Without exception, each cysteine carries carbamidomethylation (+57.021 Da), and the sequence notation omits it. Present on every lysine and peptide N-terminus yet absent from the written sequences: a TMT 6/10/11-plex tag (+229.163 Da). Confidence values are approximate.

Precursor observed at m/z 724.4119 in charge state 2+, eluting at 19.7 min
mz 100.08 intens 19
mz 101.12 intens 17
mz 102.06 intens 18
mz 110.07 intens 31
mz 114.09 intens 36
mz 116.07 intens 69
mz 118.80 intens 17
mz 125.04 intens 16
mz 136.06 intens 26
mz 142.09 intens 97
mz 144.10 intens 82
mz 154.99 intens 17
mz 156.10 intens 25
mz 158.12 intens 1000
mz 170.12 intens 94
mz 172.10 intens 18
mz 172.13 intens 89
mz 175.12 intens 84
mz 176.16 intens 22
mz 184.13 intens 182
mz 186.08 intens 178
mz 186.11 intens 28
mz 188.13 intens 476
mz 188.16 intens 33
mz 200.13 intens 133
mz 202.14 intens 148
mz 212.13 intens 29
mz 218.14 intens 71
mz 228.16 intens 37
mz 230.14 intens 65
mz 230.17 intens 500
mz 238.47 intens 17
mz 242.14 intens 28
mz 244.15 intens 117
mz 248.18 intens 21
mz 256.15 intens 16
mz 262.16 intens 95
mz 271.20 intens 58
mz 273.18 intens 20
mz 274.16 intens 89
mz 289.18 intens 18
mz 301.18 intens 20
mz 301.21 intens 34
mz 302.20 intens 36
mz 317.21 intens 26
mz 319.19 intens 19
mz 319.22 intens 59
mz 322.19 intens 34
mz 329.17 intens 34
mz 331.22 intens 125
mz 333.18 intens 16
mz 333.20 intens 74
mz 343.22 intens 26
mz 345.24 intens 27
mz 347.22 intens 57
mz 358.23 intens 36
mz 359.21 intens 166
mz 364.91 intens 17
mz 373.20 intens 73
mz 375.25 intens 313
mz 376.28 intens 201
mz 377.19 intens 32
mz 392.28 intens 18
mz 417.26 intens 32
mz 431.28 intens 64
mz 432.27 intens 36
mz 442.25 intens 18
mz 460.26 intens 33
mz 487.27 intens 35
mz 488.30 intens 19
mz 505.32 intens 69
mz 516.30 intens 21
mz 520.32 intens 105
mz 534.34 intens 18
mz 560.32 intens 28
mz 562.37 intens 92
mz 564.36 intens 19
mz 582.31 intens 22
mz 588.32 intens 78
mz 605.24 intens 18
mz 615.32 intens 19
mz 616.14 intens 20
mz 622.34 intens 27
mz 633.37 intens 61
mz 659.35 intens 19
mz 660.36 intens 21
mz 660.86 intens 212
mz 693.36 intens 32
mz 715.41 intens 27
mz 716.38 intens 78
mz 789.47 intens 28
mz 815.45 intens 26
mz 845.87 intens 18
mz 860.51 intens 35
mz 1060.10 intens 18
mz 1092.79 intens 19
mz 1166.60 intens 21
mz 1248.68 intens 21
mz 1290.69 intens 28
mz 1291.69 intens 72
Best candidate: ETQAGVQEK, probability 90%
Mods: only the fixed ones
Molecular formula: C56[13C]8H108N14[15N]2O21
Monoisotopic mass: 1446.8084 Da
Precursor mass error: +0.6 ppm
Matched intensity: 22%
Backbone bonds with an ion: 8 of 8
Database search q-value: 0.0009
Order not fixed by the main ion series: none
Ions assigned:
102.06: immonium E
230.17: tag ion
331.22: a1
359.21: b1
376.28: y1
432.27: a2
442.25: b2-H2O
460.26: b2
488.30: y2-NH3
505.32: y2
560.32: a3
588.32: b3
633.37: y3
659.35: b4
715.41: parent-H2O++
716.38: b5
789.47: y5
815.45: b6
860.51: y6

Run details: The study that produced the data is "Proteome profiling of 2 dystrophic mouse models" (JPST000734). Species of origin: Mus musculus. Recorded for this sample: strain: C57BL/6 background; material: tibialis anterior muscle; health: mixed: healthy and Duchenne muscular dystrophy models; multiplexed genotypes: wild type, mdx, mdx52 (3 mice each); fraction: IEF fraction 49. Cleaved with trypsin. Which instrument and fragmentation? Q Exactive and HCD.